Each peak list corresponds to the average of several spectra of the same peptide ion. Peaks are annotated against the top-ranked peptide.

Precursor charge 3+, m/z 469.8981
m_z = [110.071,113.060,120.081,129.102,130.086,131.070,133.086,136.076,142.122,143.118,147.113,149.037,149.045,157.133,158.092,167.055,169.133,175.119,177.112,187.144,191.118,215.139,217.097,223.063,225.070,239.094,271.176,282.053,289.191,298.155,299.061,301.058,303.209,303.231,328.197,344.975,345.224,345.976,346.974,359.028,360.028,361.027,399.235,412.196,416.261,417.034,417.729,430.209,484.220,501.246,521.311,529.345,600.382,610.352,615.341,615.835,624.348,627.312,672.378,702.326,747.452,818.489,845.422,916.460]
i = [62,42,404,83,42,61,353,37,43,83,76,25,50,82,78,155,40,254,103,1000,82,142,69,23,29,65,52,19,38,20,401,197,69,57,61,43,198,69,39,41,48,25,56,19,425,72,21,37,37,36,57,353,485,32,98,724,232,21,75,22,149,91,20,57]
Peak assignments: y1 = 175.119, y3 = 345.224, y4 = 416.261, y5 = 529.345, y6 = 600.382, y7 = 747.452, y8 = 818.489, y1-17 = 158.092, y2-17 = 271.176, y3-17 = 328.197, y4-17 = 399.235, Imm-F = 120.081
Top hit: T[Phospho]LS[Phospho]KAFALAGLR - near certain
Modified residues: phosphorylation on T1 and phosphorylation on S3
Formula: C57H100N16O21P2
Monoisotopic mass: 1406.6724 Da
Organism: Escherichia coli
Order not shown by the fragments: T1-K4, G10-L11

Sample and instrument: Biological source: Escherichia coli. Fragmentation | HCD.